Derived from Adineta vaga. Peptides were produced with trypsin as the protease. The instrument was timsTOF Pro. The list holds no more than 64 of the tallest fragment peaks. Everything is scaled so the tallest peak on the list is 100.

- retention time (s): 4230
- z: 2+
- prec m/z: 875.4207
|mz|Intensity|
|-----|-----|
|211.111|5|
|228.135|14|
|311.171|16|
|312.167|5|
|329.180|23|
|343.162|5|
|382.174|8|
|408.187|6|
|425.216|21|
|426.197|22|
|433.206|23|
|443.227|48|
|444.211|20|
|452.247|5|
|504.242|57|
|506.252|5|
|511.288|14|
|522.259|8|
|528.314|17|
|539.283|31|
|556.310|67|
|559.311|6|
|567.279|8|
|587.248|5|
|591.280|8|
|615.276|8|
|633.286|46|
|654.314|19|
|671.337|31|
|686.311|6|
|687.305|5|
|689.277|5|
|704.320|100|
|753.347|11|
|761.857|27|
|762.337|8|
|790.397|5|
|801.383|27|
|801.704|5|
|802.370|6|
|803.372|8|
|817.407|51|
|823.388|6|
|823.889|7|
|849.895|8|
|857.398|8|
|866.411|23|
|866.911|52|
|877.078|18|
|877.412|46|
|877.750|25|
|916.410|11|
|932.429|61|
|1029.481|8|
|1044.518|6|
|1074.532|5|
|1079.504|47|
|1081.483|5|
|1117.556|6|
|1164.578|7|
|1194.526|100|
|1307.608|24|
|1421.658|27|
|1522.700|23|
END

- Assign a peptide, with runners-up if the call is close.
  NLTNIDFDIAEAEER
Confidence in the match: very high, 99%
Competing matches: nothing close

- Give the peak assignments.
  b2-NH3 at 211.11; b2 at 228.14; b3-H2O at 311.17; b3 at 329.18; NID internal at 343.16; b4-H2O at 425.22; b4-NH3 at 426.20; y3 at 433.21; b4 at 443.23; TNID internal at 444.21; y4 at 504.24; a5 at 528.31; b5-NH3 at 539.28; b5 at 556.31; y5-H2O at 615.28; y5 at 633.29; y11(2+) at 654.31; b6 at 671.34; y6-H2O at 686.31; y6 at 704.32; y13-NH3(2+) at 753.35; y13(2+) at 761.86; b7-NH3 at 801.38; y7 at 817.41; prec-H2O(2+) at 866.41; prec-NH3(2+) at 866.91; b8-NH3 at 916.41; y8 at 932.43; b9-NH3 at 1029.48; y9 at 1079.50; b10 at 1117.56; y10 at 1194.53; y11 at 1307.61; y12 at 1421.66; y13 at 1522.70

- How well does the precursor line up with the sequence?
  The theoretical m/z is 875.4181, which gives an error of +2.9 ppm.